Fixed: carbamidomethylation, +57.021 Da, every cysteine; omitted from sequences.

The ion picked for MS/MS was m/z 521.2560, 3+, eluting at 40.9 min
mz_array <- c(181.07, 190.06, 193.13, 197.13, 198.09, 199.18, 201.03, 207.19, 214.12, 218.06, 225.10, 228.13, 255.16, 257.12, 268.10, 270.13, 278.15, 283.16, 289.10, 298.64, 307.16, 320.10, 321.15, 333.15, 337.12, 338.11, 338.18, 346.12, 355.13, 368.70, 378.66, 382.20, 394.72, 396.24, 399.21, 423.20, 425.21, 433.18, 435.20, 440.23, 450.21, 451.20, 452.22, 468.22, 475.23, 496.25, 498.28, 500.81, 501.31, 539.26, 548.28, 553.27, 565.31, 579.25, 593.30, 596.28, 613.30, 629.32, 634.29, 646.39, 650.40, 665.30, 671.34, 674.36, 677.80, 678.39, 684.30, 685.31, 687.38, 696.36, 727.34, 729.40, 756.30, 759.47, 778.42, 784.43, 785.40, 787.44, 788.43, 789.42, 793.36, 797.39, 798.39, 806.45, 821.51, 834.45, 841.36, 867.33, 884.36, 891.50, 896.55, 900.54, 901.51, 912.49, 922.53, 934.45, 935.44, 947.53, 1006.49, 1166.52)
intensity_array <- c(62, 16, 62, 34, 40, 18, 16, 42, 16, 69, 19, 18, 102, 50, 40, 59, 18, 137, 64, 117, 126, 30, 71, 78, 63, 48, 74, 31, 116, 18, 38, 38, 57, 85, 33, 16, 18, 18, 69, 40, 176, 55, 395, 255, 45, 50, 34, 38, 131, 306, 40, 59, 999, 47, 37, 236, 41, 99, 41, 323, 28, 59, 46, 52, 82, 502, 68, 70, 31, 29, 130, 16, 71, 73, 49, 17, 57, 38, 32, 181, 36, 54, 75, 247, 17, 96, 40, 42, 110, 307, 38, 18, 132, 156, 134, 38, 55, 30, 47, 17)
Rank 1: (carb)-HSSLAGCQIINYR
ID confidence: 99%
Share of listed intensity explained: 53% | Cleavages seen: 11 of 12 | Source protein: Clathrin heavy chain 1 (CLTC, Q00610) | Protein positions: 145-157 | Residues the ladder does not order: Y12-R13
Identified fragments:
- 181.07: b1
- 190.06: GC-CO internal
- 218.06: GC internal
- 228.13: IN internal
- 268.10: b2
- 270.13: b5^2
- 283.16: y4^2
- 289.10: CQ internal
- 298.64: b6^2
- 321.15: y2-NH3
- 337.12: b3-H2O
- 338.18: y2
- 346.12: GCQ internal
- 355.13: b3
- 378.66: b7^2
- 435.20: y3-NH3
- 440.23: a4
- 450.21: b4-H2O
- 452.22: y3
- 468.22: b4
- 475.23: y7-NH3^2
- 539.26: b5
- 548.28: y4-NH3
- 565.31: y4
- 596.28: b6
- 678.39: y5
- 756.30: b7
- 789.42: y6-NH3
- 806.45: y6
- 867.33: b8-NH3
- 884.36: b8

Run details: In terms of species, the sample is from Homo sapiens. Sample conditions: strain: BT-474; material: cultured breast cancer cells; extract: full proteome, hydrophilic strong anion exchange fractionation; fraction: 2. Proteolysis was carried out with trypsin. Method used for fragmentation: HCD.